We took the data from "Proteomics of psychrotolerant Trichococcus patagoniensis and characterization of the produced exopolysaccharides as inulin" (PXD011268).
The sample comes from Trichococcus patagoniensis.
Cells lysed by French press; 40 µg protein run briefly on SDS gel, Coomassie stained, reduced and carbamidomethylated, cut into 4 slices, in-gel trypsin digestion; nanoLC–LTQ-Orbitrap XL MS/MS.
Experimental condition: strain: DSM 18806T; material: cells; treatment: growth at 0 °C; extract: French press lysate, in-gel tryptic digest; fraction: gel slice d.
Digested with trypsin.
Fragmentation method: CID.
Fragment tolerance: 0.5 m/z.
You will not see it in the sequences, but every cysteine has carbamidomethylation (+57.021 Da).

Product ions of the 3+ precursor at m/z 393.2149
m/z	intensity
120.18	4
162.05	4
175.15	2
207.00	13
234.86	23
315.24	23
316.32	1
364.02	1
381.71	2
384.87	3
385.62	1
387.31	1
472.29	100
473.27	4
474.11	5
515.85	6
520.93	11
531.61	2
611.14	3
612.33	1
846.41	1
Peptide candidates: {"FSPAKEELTR": 0.99}
PTMs: none
Precursor mass error: +7.6 ppm
Matched intensity: 80%
Backbone bonds with an ion: 4 of 9
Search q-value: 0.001
Source protein: Capsular polysaccharide biosynthesis protein CpsC (C8U37_102131, A0A2T5IQD2)
Position in protein: 230-239
Taxon: Trichococcus patagoniensis
Order not fixed by the main ion series: A4-T9
Peak identities: 175.15 (y1) | 207.00 (a2) | 234.86 (b2) | 315.24 (y5-H2O++ or y8+++) | 472.29 (y8++) | 515.85 (y9++) | 846.41 (y7)